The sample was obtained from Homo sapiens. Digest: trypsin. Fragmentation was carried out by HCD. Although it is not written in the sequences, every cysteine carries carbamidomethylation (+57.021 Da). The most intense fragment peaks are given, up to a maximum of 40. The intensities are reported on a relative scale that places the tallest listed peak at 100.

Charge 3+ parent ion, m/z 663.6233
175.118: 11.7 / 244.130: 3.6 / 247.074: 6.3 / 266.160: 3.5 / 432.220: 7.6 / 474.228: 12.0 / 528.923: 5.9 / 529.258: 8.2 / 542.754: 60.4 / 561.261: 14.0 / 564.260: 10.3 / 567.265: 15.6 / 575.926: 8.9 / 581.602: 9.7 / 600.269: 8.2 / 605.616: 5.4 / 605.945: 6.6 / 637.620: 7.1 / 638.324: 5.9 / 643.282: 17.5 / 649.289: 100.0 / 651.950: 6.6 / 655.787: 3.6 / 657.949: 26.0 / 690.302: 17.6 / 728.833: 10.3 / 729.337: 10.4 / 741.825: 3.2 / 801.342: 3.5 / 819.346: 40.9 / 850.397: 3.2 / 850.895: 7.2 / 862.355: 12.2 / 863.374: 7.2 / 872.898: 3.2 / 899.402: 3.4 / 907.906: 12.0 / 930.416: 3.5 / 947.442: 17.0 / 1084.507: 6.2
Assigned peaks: 175.118 is y1 +R, 432.220 is y3 +QE, 561.261 is y4 +E, 690.302 is y5 +E, 819.346 is y6 +E, 947.442 is y7 +K, 474.228 is y7^2+, 1084.507 is y8 +H, 542.754 is y8^2+, 600.269 is y9^2+ +D, 728.833 is y11^2+ +KE, 528.923 is y12^3+ +K, 850.397 is y13^2+ +D, 567.265 is y13^3+, 907.906 is y14^2+ +D, 801.342 is y6-18, 930.416 is y7-17, 655.787 is y10-18^2+, 899.402 is y14-17^2+, 643.282 is b5-18, 657.949 is parent-17^3+, 244.130 is internal DK, 266.160 is internal HK, 529.258 is y12^3+ M+1, 729.337 is y11^2+ M+1
Rank 1: (carb)-MDDKKEDHKEEEQER (confidence 99%)
Modifications: carbamylation on the N-terminus
Calculated mass: 1987.8541 Da
Precursor error: -3.1 ppm
Cleavages seen: 12 of 14
Neutral mass: 1987.848 Da
Stretches of unproven order: K5-E6, Q13-E14